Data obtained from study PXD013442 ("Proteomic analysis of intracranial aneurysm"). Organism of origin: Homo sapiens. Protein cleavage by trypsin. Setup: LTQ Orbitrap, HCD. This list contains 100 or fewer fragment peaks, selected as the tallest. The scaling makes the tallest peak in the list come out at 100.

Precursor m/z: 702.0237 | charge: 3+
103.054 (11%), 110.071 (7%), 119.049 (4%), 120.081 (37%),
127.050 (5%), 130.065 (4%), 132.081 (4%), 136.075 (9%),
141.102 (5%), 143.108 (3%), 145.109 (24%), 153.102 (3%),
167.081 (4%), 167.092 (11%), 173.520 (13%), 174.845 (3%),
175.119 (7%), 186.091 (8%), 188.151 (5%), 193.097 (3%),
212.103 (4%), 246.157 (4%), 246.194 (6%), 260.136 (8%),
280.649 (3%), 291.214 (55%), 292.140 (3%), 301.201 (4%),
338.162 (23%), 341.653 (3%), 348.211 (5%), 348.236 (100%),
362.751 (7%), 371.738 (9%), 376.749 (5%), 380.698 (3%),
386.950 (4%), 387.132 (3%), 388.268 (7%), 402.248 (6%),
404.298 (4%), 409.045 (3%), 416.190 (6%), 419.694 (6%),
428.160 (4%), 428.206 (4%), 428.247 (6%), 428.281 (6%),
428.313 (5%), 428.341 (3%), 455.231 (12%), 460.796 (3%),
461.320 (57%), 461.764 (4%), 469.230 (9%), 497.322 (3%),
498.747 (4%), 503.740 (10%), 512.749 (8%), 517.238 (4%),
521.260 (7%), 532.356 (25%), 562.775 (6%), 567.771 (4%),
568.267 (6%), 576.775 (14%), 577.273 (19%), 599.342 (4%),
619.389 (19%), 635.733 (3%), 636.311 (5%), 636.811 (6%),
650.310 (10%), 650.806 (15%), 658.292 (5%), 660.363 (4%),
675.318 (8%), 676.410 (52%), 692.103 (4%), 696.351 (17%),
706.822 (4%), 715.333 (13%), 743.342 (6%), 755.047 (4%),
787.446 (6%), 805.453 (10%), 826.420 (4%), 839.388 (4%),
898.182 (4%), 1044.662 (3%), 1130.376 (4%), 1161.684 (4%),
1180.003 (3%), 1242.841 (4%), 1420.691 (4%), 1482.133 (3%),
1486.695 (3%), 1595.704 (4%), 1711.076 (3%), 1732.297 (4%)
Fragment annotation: [(291.21, "y1"), (348.24, "y2"), (461.32, "y3"), (532.36, "y4"), (619.39, "y5"), (676.41, "y6"), (805.45, "y7"), (260.14, "b1"), (280.65, "b4(2+)"), (675.32, "b5"), (338.16, "b5(2+)"), (419.69, "b6(2+)"), (469.23, "b7(2+)"), (512.75, "b8(2+)"), (576.78, "b9(2+)"), (650.31, "b10(2+)"), (743.34, "b12(2+)"), (787.45, "y7-18"), (658.29, "b5-17"), (503.74, "b8-18(2+)"), (567.77, "b9-18(2+)"), (696.35, "parent-17(3+)"), (416.19, "internal-SGRD"), (120.08, "Imm-F"), (136.08, "Imm-Y"), (145.11, "cleaved tag"), (577.27, "b9(2+) M+1"), (650.81, "b10(2+) M+1")]
Candidates: {"(itraq4)-DSGRDYVSQFEGSALGK(itraq4)": 0.99}
Calculated mass: 2103.0476 Da | Mass error: +0.8 ppm | Protein match: Apolipoprotein A-I (APOA1, P02647) | Protein's organism: Homo sapiens | Residues the ladder does not order: S2-R4